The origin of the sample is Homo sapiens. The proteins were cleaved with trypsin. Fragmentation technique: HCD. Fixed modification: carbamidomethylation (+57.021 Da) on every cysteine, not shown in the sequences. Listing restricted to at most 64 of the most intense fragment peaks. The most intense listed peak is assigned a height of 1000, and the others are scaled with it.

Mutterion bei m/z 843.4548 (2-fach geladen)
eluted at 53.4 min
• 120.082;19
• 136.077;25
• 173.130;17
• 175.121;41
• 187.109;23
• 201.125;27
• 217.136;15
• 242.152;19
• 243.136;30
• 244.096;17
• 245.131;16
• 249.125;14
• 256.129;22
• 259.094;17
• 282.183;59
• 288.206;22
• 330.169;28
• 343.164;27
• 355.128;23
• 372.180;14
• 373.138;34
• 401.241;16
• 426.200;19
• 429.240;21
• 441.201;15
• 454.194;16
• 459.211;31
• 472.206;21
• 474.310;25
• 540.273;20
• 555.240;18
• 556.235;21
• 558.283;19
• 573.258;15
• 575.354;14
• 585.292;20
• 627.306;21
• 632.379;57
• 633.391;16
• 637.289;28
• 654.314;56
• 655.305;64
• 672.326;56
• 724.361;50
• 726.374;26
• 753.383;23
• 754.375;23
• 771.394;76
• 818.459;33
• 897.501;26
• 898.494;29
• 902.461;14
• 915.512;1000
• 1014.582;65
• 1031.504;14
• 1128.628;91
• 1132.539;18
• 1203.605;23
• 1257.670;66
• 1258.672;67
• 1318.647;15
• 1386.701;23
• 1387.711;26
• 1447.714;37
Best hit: VSLQ(+0.98)ENVPWGTSVLR
Match probability: 0.99
Elemental formula: C75H120N20O24
Monoisotopic mass: 1684.8784 Da
Precursor mass error: +9.8 ppm
Matched intensity: 80%
Backbone bonds with an ion: 11 of 14
Neutral mass: 1684.895 Da
Peak labels:
| m/z | ion |
|---|---|
| 915.51 | y(8) |
| 1128.63 | y(10) |
| 771.39 | b(7) |
| 1258.67 | y(11) iso1 |
| 1257.67 | y(11) |
| 1014.58 | y(9) |
| 655.31 | b(6)-NH3 |
| 282.18 | b(3)-H2O |
| 632.38 | y(6) |
| 672.33 | b(6) |
| 654.31 | b(6)-H2O |
| 175.12 | y(1) |
| 373.14 | int(Q(+0.98)EN) |
| 818.46 | y(7) |
| 459.21 | int(SLQ(+0.98)E) |
| 243.14 | int(LQ(+0.98)) |
| 898.49 | y(8)-NH3 |
| 330.17 | int(SLQ(+0.98)) |
| 201.13 | int(SL) |
| 343.16 | int(ENV) |
| 897.50 | y(8)-H2O |
| 474.31 | y(4) |
| 187.11 | b(2) |
| 753.38 | b(7)-H2O |
| 355.13 | int(Q(+0.98)EN-H2O) |
| 754.38 | b(7)-NH3 |
| 288.21 | y(2) |
| 472.21 | int(Q(+0.98)ENV) |
| 429.24 | b(4) |
| 540.27 | b(5)-H2O |
| 558.28 | b(5) |
| 259.09 | int(Q(+0.98)E) |
| 244.10 | int(EN) |
| 173.13 | int(SL-CO) |
| 401.24 | a(4) |
| 575.35 | y(5) |
| 372.18 | int(LQ(+0.98)E) |